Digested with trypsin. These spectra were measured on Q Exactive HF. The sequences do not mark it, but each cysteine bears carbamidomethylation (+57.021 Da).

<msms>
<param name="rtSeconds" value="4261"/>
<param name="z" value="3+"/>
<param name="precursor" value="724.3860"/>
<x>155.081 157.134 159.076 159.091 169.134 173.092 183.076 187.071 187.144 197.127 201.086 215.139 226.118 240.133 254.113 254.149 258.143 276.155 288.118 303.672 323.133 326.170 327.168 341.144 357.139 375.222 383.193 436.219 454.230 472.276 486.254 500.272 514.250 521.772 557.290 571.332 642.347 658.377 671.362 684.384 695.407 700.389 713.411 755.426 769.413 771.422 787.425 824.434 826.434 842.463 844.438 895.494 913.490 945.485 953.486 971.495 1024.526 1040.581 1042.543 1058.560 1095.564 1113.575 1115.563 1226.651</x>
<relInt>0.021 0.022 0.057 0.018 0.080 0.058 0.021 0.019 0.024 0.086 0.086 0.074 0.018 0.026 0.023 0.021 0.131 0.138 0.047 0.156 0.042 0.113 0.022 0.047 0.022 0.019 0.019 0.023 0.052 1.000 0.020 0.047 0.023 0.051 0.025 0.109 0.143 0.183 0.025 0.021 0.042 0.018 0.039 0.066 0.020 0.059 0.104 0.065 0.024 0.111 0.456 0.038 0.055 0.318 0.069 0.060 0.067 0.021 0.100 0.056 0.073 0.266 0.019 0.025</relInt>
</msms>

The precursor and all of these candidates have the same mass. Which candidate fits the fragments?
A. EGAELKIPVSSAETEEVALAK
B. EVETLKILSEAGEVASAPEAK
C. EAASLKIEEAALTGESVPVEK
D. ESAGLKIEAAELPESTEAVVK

Result: C, EAASLKIEEAALTGESVPVEK. In terms of matched b and y ions, the counts are 1 for A, 2 for B, 18 for C and 1 for D.

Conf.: high, 99%
Fragment ions:
* 159.08 = internal-AS
* 169.13 = internal-VP-CO
* 173.09 = a2+
* 183.08 = b2-H2O+
* 187.07 = internal-GE
* 187.14 = internal-LT-CO
* 197.13 = internal-VP
* 201.09 = b2+
* 215.14 = internal-LT
* 254.11 = b3-H2O+
* 258.14 = y2-H2O+
* 276.16 = y2+
* 288.12 = internal-TGE
* 326.17 = internal-PVE
* 341.14 = b4-H2O+
* 375.22 = y3+
* 454.23 = b5-H2O+
* 472.28 = y4+
* 486.25 = b9++
* 500.27 = internal-KIEE
* 521.77 = b10++
* 557.29 = b11++
* 658.38 = y6+
* 695.41 = b7-H2O+
* 713.41 = b7+
* 769.41 = y7-H2O+
* 787.43 = y7+
* 826.43 = y8-H2O+
* 842.46 = b8+
* 844.44 = y8+
* 945.49 = y9+
* 953.49 = b9-H2O+
* 971.50 = b9+
* 1024.53 = b10-H2O+
* 1042.54 = b10+
* 1058.56 = y10+
* 1095.56 = b11-H2O+
* 1113.58 = b11+
* 1226.65 = b12+